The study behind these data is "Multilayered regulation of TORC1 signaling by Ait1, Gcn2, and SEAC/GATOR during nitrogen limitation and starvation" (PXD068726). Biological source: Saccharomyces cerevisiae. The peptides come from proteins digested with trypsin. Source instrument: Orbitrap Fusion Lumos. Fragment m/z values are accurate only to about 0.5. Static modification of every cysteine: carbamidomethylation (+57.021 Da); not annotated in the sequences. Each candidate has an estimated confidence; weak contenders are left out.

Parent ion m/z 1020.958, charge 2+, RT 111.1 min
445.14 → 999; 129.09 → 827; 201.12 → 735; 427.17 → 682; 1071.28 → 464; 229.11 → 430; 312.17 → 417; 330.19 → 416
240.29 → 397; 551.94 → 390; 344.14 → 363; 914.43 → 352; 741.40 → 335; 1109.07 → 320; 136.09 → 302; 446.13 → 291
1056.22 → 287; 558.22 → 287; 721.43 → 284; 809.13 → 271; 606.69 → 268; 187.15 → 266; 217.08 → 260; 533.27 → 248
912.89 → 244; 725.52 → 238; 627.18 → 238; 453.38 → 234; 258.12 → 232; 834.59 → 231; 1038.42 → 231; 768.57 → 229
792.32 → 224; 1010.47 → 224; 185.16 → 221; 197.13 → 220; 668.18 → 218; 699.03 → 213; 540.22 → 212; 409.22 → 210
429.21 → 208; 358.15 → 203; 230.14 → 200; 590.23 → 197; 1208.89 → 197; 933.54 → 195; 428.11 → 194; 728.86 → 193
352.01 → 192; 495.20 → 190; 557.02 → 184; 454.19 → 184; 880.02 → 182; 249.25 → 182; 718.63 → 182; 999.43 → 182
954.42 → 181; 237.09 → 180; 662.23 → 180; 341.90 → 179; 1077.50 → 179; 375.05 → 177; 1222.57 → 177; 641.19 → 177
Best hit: DLDTLYLVHNNADEKS[+79.9663]N
Confidence in the match: 99%
Elemental formula: C83H130N23O35P
Theoretical neutral mass: 2039.8837 Da
Matched intensity: 35%
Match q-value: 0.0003
Taxon: Saccharomyces cerevisiae
Observed mass: 2039.901 Da
Order taken from the database: D1-L2, H9-D13, E14-N17
What each peak is: y4 at 557.02; b2 +DL at 229.11; b3 +D at 344.14; b4 +T at 445.14; b5 +L at 558.22; b6 +Y at 721.43; b7 +L at 834.59; b8 +V at 933.54; y3-H3PO4 at 330.19; y9-H3PO4 at 1010.47; y11-H3PO4 at 1222.57; y16-H3PO4++ at 914.43; b4-H2O at 427.17; a2 at 201.12; b5-H2O or y4-NH3 at 540.22; immonium Y at 136.09; b4 isotope at 446.13